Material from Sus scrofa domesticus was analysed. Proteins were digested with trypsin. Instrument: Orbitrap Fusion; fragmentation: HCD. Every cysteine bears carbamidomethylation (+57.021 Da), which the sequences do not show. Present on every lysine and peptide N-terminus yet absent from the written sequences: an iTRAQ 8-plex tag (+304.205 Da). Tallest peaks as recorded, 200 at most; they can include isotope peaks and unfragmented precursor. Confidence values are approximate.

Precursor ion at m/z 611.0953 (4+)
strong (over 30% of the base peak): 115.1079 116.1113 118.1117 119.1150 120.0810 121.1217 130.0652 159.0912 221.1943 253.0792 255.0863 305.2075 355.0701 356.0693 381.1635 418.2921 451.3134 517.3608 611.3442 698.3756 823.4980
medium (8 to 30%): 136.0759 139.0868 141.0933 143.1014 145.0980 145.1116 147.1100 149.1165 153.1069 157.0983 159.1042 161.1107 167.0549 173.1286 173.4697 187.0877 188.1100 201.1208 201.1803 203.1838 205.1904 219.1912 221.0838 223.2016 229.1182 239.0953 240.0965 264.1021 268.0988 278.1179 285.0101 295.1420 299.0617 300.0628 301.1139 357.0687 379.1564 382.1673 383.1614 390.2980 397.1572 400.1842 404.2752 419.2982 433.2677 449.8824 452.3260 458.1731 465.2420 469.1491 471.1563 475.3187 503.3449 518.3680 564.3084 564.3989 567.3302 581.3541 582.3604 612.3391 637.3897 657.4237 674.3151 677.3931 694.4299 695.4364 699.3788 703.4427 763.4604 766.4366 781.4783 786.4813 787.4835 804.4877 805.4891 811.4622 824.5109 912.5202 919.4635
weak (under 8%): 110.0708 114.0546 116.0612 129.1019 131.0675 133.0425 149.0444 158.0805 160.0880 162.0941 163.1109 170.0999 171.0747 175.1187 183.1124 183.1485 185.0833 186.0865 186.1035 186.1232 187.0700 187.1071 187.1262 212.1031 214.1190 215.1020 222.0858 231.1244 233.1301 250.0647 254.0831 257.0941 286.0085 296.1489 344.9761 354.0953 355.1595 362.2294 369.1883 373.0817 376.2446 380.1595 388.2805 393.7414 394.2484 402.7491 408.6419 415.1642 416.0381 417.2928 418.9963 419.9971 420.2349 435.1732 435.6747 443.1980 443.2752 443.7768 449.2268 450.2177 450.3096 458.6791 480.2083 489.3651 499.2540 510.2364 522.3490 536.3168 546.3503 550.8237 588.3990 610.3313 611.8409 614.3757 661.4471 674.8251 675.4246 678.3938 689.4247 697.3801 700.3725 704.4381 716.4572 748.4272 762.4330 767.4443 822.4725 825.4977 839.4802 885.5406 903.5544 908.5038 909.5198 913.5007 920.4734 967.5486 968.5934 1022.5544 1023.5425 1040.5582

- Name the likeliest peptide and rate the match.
  1. LVWTVVDANVQTLSCK, confident, 99%

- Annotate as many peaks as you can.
  451.3134 (y1 +K) | 698.3756 (y3 +SC) | 811.4622 (y4 +L) | 912.5202 (y5 +T) | 1040.5582 (y6 +Q) | 418.2921 (b1 +L) | 517.3608 (b2 +V) | 703.4427 (b3 +W) | 804.4877 (b4 +T) | 903.5544 (b5 +V) | 1022.5544 (y6-18) | 1023.5425 (y6-17) | 786.4813 (b4-18) | 885.5406 (b5-18) | 390.2980 (a1) | 489.3651 (a2) | 301.1139 (internal DAN) | 133.0425 (C(cam) immonium) | 159.0912 (W immonium) | 115.1079 (reporter ion) | 116.1113 (reporter ion) | 118.1117 (reporter ion) | 119.1150 (reporter ion) | 121.1217 (reporter ion) | 419.2982 (b1 M+1) | 518.3680 (b2 M+1) | 699.3788 (y3 M+1) | 787.4835 (b4-18 M+1) | 805.4891 (b4 M+1)

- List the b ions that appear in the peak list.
  b1, b2, b3, b4 and b5.